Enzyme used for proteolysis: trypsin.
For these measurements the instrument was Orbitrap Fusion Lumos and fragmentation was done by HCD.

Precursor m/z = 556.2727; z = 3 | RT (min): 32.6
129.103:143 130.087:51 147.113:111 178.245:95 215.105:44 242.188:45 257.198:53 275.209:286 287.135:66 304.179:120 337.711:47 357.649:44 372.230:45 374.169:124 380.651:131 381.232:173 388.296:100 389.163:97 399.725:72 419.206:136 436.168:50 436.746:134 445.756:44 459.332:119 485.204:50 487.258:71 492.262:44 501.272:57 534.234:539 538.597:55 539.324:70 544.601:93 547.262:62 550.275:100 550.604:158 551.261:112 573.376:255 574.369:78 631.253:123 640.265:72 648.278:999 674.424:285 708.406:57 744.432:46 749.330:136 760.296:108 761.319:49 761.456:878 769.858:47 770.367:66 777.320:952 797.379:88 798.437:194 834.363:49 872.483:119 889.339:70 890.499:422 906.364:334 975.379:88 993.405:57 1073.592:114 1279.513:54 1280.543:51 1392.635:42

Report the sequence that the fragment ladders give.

Given a precursor m/z of 556.2727 and a charge of 3+, the neutral mass equals 1665.796 Da.

Reading the y ions from the C-terminus, with water plus a proton (19.018) as the start:
y1 147.113: +128.095 = K
y2 275.209: +128.096 = K
y3 388.296: +113.087 = L/I
y4 459.332: +71.036 = A
y5 573.376: +114.044 = N
y6 674.424: +101.048 = T
y7 761.456: +87.032 = S
y8 890.499: +129.043 = E
Difference between MH+ and the last y ion: 776.30 = residues left unassigned

In the b series, reading runs from the N-terminus and begins at a proton (1.007):
b2 304.179: +303.172 = a gap that fits F + R (order open)
b3 419.206: +115.027 = D
b4 534.234: +115.028 = D
b5 648.278: +114.044 = N
b6 777.320: +129.042 = E
b7 906.364: +129.044 = E
b8 993.405: +87.041 = S

Result: {303.172}DDNEESTNALKK, incomplete where a mass is shown. I and L are not distinguished.

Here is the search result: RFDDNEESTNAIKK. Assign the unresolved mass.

303.172 Da is RF, whose residues add up to 303.170.
Its calculated mass is 1665.796 Da, and the precursor gives 1665.796.

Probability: 99%
Annotated peaks: y1-H2O at 129.10 | y1-NH3 at 130.09 | y1 at 147.11 | int IK at 242.19 | y2-H2O at 257.20 | y2 at 275.21 | int TNA at 287.14 | b2 at 304.18 | y7-H2O²⁺ at 372.23 | int STNA at 374.17 | b6-NH3²⁺ at 380.65 | y7²⁺ at 381.23 | y3 at 388.30 | b6²⁺ at 389.16 | b3 at 419.21 | y8-H2O²⁺ at 436.75 | y8²⁺ at 445.76 | y4 at 459.33 | y9-H2O²⁺ at 501.27 | b4 at 534.23 | precursor-H2O³⁺ at 550.28 | precursor-NH3³⁺ at 550.60 | y5 at 573.38 | b5-NH3 at 631.25 | b11²⁺ at 640.27 | b5 at 648.28 | y6 at 674.42 | y7-NH3 at 744.43 | a6 at 749.33 | b6-NH3 at 760.30 | y7 at 761.46 | b6 at 777.32 | y8-H2O at 872.48 | b7-NH3 at 889.34 | y8 at 890.50 | b7 at 906.36 | b8-H2O at 975.38 | b8 at 993.41